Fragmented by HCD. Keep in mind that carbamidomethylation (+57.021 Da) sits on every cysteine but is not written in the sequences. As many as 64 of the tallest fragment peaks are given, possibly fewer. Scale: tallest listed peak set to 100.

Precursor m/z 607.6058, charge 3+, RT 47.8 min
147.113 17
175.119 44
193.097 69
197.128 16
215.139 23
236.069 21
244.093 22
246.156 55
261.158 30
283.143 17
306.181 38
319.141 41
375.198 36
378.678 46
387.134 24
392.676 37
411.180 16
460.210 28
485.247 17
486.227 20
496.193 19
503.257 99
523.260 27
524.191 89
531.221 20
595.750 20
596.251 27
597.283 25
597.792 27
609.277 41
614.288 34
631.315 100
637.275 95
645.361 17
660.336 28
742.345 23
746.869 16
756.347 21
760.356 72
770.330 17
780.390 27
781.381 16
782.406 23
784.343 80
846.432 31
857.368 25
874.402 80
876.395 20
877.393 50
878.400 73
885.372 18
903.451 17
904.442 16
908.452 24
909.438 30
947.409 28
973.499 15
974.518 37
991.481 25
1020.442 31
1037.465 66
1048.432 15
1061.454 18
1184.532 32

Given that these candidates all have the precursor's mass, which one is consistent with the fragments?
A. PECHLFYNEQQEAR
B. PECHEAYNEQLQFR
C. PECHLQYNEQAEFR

Selected: A, PECHLFYNEQQEAR.

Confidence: 0.99
Ions assigned: 175.12 (y1), 246.16 (y2), 375.20 (y3), 503.26 (y4), 631.32 (y5), 760.36 (y6), 874.40 (y7), 1037.47 (y8), 1184.53 (y9), 387.13 (b3), 524.19 (b4), 637.28 (b5), 319.14 (b5++), 784.34 (b6), 392.68 (b6++), 947.41 (b7), 1061.45 (b8), 595.75 (b9++), 485.25 (y4-H2O), 486.23 (y4-NH3), 614.29 (y5-NH3), 742.35 (y6-H2O), 857.37 (y7-NH3), 1020.44 (y8-NH3), 496.19 (a4), 609.28 (a5), 756.35 (a6), 244.09 (NE internal), 261.16 (LF internal), 411.18 (CHL internal), 596.25 (b9++ isotope)